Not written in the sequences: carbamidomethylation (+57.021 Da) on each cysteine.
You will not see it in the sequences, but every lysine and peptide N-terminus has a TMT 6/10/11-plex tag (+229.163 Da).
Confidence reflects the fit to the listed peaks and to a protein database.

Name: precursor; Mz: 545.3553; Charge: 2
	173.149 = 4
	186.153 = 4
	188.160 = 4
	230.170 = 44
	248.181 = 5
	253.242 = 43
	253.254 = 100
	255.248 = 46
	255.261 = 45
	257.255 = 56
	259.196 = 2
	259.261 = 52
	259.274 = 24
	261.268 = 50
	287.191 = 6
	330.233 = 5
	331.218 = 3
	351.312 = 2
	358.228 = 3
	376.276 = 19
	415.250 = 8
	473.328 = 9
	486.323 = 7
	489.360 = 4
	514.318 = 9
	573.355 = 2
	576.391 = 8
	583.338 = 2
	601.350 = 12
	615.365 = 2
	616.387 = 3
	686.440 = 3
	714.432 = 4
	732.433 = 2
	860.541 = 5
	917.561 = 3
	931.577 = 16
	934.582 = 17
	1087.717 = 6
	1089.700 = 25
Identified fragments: 376.276 (y1+), 489.360 (y2+), 576.391 (y3+), 287.191 (b1+), 358.228 (b2+), 415.250 (b3+), 514.318 (b4+), 601.350 (b5+), 714.432 (b6+), 583.338 (b5-H2O+), 259.196 (a1+), 330.233 (a2+), 486.323 (a4+), 573.355 (a5+), 686.440 (a6+), 1089.700 (parent+), 230.170 (cleaved tag)
ID: GAGVSIK (prob. 0.90)
Precursor error: +0.1 ppm
Explained intensity: 25%
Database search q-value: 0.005
Observed mass: 1088.696 Da
Residues whose order the peaks leave open: none

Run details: The sample was prepared from Mytilus galloprovincialis. Sample conditions: material: oocytes; multiplexed conditions: seawater control, DMSO 1.5 M, ethylene glycol 1.5 M, each cryoprotectant with flash freezing or monitored slow freezing; fraction: 6. Digestion of the proteins employed trypsin. Which instrument? LTQ Orbitrap Elite.